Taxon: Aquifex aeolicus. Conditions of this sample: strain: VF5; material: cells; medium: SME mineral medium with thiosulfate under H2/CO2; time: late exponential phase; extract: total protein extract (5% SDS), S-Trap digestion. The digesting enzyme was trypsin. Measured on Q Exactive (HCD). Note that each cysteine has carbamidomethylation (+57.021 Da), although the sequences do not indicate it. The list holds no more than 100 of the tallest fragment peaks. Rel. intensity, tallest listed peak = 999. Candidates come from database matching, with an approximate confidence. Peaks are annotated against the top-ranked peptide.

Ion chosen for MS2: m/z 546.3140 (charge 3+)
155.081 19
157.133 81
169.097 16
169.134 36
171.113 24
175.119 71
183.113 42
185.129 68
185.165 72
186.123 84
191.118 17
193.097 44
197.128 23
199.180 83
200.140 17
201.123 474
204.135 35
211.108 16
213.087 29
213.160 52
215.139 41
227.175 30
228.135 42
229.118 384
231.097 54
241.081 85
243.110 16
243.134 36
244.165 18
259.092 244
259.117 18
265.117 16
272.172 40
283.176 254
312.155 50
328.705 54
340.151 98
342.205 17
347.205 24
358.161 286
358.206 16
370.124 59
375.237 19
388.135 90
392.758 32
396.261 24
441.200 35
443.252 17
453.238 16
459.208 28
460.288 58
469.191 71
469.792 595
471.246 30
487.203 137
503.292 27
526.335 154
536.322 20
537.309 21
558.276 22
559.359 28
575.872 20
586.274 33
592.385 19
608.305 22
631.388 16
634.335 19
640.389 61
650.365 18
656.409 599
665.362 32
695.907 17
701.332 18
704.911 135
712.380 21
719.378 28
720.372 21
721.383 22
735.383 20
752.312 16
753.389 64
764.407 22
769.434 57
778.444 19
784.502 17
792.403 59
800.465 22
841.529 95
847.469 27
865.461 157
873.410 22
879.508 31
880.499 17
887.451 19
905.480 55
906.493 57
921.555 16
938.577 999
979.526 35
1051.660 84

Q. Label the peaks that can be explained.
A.
175.119 → y1 +R
347.205 → y3 +TA
460.288 → y4 +L
559.359 → y5 +V
656.409 → y6 +P
328.705 → y6(2+)
784.502 → y7 +K
392.758 → y7(2+)
841.529 → y8 +G
938.577 → y9 +P
469.792 → y9(2+)
1051.660 → y10 +I
526.335 → y10(2+)
575.872 → y11(2+) +V
640.389 → y12(2+) +E
704.911 → y13(2+) +E
769.434 → y14(2+) +E
229.118 → b2 +VE
358.161 → b3 +E
487.203 → b4 +E
586.274 → b5 +V
921.555 → y9-NH3
631.388 → y12-H2O(2+)
695.907 → y13-H2O(2+)
211.108 → b2-H2O
340.151 → b3-H2O
469.191 → b4-H2O
201.123 → a2
459.208 → a4
558.276 → a5
155.081 → internal PG
169.134 → internal PV-CO
185.165 → internal VI-CO
186.123 → internal GK
197.128 → internal PV
213.160 → internal VI
215.139 → internal LT
231.097 → internal EE-CO
241.081 → internal EE-H2O
259.092 → internal EE
283.176 → internal PGK
342.205 → internal EVI
370.124 → internal EEE-H2O
388.135 → internal EEE
396.261 → internal IPGK
471.246 → internal EEVI
592.385 → internal PGKPVL

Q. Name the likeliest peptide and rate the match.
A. VEEEVIPGKPVLTAR - confident
Apparently also in the isolation window: INSLEVVYR [z=2] - b2 228.135, y4 536.322, y5 665.362, y6 778.444, y8 979.526